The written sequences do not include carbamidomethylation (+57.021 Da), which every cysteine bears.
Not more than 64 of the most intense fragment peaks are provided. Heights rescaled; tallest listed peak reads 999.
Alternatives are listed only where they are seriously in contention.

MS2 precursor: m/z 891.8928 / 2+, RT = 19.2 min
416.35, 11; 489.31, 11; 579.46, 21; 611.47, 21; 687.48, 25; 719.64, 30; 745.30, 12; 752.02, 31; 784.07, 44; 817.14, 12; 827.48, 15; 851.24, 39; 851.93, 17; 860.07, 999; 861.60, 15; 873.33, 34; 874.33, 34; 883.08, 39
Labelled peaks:
m/z 784.07: y12(2+)
m/z 883.08: precursor-18(2+)
m/z 719.64: y11(2+)
m/z 416.35: y3
Candidate sequences: {"SEESENRQM(ox)MEQLR": 0.45, "SEESENRQMM(ox)EQLR": 0.40}
Observed mass: 1781.771 Da

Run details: Sample conditions: run type: standard; material: synthetic tryptic peptide pool. Fragment spectra were generated by CID and measured on Orbitrap Fusion ETD. The fragment scans are low resolution (about ±0.5 m/z). No biological sample was used; the peptides were synthesised.